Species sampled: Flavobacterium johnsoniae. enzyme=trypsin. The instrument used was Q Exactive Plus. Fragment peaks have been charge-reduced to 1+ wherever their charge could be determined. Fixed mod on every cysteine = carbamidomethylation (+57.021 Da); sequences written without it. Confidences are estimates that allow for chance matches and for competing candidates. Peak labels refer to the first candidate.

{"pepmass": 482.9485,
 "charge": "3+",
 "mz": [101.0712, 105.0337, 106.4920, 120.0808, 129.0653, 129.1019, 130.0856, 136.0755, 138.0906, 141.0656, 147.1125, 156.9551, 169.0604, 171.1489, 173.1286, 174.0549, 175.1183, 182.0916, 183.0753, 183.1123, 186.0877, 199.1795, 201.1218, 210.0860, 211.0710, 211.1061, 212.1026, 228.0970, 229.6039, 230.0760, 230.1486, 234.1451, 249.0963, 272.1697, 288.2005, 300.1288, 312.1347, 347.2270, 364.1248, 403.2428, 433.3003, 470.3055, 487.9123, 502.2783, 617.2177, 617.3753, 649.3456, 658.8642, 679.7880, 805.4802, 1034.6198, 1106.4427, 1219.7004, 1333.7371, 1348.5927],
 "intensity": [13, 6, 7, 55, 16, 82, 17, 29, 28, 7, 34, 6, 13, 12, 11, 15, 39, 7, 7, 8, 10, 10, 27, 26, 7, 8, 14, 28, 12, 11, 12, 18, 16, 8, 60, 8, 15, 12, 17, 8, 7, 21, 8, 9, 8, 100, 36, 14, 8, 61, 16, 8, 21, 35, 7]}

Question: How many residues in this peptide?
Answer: 13 amino acid residues.

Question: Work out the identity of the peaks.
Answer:
147.1125: y_1 +K
234.1451: y_2 +S
347.2270: y_3 +L
805.4802: y_7
403.2428: y_7++
1034.6198: y_9 +TK
1219.7004: y_11 +GQ
1333.7371: y_12 +N
129.1019: y_1-H2O
130.0856: y_1-NH3
658.8642: y_12-NH3++
211.1061: b_2-NH3
300.1288: int(NGQ)
101.0712: immonium Q
120.0808: immonium F

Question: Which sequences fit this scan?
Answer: {"INGQTKPITFLSK": "99%"}

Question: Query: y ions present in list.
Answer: y1, y2, y3, y7, y9, y11 and y12.

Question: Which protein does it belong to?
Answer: Peptidase E (SAMN05444388_101131, A0A1M5FW51), residues 91 to 103.